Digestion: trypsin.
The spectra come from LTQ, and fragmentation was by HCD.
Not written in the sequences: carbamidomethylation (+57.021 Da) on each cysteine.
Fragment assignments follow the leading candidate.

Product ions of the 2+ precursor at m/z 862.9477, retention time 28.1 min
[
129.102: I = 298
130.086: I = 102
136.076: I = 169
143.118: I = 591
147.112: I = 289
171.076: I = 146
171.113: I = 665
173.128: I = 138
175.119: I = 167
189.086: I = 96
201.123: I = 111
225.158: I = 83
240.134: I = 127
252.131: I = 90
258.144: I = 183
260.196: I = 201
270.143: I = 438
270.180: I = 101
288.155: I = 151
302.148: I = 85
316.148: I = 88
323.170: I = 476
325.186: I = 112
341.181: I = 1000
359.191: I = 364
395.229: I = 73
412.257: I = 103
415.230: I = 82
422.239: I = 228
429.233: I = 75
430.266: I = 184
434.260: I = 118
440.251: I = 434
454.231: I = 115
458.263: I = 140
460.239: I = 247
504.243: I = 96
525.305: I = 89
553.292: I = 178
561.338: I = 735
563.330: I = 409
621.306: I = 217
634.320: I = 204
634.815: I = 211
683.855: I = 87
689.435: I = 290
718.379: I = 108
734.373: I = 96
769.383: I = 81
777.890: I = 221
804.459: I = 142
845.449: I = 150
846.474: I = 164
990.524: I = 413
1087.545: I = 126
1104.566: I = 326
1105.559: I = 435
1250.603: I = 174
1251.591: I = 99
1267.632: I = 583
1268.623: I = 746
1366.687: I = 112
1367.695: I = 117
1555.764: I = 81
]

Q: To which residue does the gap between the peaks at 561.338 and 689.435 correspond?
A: For a gap of 128.097, the match is lysine (K), with residue mass 128.095.

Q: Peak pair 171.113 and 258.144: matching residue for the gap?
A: The gap comes to 87.031. The residue that fits is serine (S), residue mass 87.032.

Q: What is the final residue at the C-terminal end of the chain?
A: K = lysine.

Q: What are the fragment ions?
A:
y1	147.112
y2	260.196
y5	561.338
y6	689.435
y7	804.459
y9	990.524
y10	1104.566
y11	1267.632
y11(2+)	634.320
y12	1366.687
y12(2+)	683.855
y13(2+)	734.373
y14(2+)	777.890
b2	171.113
b3	258.144
b4	359.191
b5	458.263
y1-H2O	129.102
y1-NH3	130.086
y10-NH3	1087.545
y11-NH3	1250.603
y14-NH3(2+)	769.383
b3-H2O	240.134
b4-H2O	341.181
b5-H2O	440.251
a2	143.118
a5	430.266
int. ST-H2O	171.076
int. TV-CO	173.128
int. ST	189.086
int. TV	201.123
int. VST-H2O	270.143
int. VST	288.155
int. PGF	302.148
int. PGFL	415.230
imm(Y)	136.076
y11(2+) 13C	634.815
y10 13C	1105.559
y12 13C	1367.695

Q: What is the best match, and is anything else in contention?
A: AVSTVYNGEDKPGFLK
Estimated confidence: 99%

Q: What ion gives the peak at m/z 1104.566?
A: The peak at m/z 1104.566 is y10: the last 10 residues (NGEDKPGFLK), charge 1+.